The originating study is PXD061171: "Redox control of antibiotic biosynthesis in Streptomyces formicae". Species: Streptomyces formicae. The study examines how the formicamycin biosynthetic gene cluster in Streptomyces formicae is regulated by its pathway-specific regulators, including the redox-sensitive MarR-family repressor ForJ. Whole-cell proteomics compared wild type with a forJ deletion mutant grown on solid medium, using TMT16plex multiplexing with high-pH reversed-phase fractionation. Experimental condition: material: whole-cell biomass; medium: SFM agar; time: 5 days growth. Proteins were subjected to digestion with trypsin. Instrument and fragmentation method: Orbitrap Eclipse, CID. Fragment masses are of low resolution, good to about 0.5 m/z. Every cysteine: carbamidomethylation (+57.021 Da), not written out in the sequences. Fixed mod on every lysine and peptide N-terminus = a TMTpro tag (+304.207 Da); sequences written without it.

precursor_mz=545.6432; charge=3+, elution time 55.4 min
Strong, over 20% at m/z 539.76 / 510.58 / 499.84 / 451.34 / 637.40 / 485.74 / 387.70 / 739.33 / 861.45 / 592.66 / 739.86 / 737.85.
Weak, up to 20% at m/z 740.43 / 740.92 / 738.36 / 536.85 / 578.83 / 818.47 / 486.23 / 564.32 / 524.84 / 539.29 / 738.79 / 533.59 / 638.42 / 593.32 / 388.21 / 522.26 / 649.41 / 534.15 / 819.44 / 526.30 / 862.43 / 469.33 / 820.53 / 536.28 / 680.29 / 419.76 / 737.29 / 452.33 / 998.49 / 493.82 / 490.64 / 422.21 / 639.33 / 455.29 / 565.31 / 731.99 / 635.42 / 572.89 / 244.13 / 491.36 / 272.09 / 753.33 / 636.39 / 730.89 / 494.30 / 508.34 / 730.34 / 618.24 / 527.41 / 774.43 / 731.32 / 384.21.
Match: SVTGPDHWK (prob. 99%)
Calculated mass: 1633.9073 Da
Error: +0.3 ppm
Bonds covered: 6 of 8
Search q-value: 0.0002
Source protein: cytochrome-c oxidase (KY5_2136c, A0A291Q6T8)
Taxon: Streptomyces formicae
Observed mass: 1633.908 Da
Order not shown by the fragments: S1-V2, P5-D6
What each peak is: 387.70 [y3^2] | 451.34 [y1] | 452.33 [y1 M+1] | 491.36 [b2] | 493.82 [y5^2] | 499.84 [b7^2] | 522.26 [y6^2] | 539.76 [p-H2O^3] | 572.89 [y7^2] | 592.66 [b8^2 or b3] | 637.40 [y2] | 638.42 [y2 M+1] | 649.41 [b4] | 774.43 [y3] | 861.45 [b6] | 862.43 [b6 M+1] | 998.49 [b7]